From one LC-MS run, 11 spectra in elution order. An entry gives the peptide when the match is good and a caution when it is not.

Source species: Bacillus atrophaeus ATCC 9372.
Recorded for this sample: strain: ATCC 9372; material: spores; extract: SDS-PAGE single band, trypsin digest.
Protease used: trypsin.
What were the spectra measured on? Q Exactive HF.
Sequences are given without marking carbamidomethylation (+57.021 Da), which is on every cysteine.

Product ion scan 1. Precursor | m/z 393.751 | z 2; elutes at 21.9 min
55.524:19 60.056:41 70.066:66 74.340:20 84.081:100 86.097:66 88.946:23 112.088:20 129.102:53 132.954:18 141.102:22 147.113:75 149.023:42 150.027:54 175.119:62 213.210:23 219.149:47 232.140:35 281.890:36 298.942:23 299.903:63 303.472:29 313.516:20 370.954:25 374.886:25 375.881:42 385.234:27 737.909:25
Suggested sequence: unknown

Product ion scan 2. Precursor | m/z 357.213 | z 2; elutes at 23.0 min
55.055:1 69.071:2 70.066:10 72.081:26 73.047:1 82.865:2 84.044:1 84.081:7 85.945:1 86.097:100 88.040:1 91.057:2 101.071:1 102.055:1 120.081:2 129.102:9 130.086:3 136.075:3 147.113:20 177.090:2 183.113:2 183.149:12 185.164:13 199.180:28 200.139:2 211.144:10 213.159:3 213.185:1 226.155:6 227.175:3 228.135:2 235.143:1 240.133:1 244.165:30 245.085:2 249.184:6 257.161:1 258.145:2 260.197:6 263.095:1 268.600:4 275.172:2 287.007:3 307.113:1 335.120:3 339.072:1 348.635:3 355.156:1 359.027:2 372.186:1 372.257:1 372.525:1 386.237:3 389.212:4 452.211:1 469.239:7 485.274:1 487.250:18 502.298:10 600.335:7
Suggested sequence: LVEAGPK, weak
Fragment matches:
55.055 1 ?
69.071 2 ?
70.066 10 imm P
72.081 26 imm V
73.047 1 ?
82.865 2 ?
84.044 1 imm E-H2O
84.081 7 imm K-NH3
85.945 1 ?
86.097 100 imm L/I
88.040 1 ?
91.057 2 ?
101.071 1 ?
102.055 1 imm E
120.081 2 ?
129.102 9 y(1)-H2O
130.086 3 y(1)-NH3
136.075 3 ?
147.113 20 y(1)
177.090 2 ?
183.113 2 ?
183.149 12 ?
185.164 13 a(2)
199.180 28 ?
200.139 2 ?
211.144 10 ?
213.159 3 b(2)
213.185 1 ?
226.155 6 y(2)-H2O
227.175 3 ?
228.135 2 ?
235.143 1 ?
240.133 1 ?
244.165 30 y(2)
245.085 2 ?
249.184 6 ?
257.161 1 ?
258.145 2 ?
260.197 6 ?
263.095 1 ?
268.600 4 ?
275.172 2 ?
287.007 3 ?
307.113 1 ?
335.120 3 ?
339.072 1 ?
348.635 3 ?
355.156 1 ?
359.027 2 ?
372.186 1 ?
372.257 1 ?
372.525 1 ?
386.237 3 ?
389.212 4 ?
452.211 1 ?
469.239 7 ?
485.274 1 ?
487.250 18 ?
502.298 10 ?
600.335 7 y(6)

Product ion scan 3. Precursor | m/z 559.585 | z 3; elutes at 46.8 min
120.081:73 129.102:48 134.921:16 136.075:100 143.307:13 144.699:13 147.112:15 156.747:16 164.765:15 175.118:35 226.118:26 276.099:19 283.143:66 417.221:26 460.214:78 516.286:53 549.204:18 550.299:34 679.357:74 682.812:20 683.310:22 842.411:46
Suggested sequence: unknown
Seems to contain ions of: SGMYYVNQR/2 at m/z 559.26, with y(1) = 175.12, b(3) = 276.10, y(3) = 417.22, y(4) = 516.29, y(5) = 679.36, y(6) = 842.41

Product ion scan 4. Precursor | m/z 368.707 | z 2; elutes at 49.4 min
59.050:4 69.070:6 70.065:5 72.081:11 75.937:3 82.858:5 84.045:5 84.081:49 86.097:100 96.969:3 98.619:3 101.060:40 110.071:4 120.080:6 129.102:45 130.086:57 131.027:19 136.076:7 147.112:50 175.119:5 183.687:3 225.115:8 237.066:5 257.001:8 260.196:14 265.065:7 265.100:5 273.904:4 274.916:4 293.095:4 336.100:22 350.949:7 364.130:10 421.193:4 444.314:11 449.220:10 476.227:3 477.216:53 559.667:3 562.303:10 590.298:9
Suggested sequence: none found

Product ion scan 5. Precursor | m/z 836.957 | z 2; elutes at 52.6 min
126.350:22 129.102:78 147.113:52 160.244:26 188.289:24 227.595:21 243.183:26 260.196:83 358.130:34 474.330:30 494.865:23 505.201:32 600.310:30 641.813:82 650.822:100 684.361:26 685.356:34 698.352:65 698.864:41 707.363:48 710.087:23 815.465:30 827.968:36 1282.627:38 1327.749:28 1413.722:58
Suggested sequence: unassigned

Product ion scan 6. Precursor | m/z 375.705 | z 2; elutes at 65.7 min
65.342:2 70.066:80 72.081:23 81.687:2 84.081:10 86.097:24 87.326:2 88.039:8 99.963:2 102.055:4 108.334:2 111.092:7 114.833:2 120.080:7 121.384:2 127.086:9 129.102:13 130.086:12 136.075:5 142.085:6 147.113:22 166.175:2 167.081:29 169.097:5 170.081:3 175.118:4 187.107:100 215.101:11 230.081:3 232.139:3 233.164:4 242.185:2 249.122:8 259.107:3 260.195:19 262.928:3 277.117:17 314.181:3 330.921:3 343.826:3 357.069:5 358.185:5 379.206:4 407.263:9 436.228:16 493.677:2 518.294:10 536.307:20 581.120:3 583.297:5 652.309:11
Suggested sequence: no confident match

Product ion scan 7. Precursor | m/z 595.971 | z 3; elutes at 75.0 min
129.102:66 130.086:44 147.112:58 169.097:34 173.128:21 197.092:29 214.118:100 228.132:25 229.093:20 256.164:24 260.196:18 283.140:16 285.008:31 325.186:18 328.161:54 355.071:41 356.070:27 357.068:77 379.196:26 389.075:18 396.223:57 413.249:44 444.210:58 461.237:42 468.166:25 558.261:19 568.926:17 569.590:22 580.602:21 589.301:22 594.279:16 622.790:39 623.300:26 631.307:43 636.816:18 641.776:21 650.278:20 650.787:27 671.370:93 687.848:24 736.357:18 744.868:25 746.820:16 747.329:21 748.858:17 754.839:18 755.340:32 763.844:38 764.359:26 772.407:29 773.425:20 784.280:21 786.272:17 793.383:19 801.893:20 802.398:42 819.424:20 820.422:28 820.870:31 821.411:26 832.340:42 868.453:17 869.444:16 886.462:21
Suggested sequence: no peptide assigned

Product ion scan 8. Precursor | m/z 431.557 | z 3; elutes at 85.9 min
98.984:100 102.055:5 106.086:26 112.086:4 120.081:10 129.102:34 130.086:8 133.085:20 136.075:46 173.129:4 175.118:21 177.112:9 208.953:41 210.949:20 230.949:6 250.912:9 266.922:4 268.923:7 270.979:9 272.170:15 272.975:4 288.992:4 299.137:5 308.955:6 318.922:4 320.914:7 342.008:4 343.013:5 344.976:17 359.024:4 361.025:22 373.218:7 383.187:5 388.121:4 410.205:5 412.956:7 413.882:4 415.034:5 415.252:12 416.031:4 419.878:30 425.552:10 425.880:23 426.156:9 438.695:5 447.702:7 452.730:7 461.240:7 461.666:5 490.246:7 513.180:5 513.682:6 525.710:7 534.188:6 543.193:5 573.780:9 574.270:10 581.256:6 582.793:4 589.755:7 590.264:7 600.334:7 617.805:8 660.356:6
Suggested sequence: none found

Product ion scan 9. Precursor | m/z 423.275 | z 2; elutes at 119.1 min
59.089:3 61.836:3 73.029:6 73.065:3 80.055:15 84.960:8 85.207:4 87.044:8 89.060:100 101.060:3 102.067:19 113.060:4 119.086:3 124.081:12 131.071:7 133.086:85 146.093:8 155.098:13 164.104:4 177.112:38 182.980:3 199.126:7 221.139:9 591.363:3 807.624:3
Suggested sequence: no confident match

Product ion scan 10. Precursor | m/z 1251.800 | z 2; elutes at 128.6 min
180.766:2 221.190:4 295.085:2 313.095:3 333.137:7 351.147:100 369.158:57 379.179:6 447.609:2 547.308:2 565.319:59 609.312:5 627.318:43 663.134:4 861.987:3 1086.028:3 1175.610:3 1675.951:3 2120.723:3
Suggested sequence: unidentified

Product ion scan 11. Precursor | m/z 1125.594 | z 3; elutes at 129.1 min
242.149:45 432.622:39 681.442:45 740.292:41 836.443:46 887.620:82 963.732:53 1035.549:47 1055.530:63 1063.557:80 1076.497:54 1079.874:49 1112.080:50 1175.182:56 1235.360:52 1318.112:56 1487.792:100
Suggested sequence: not identified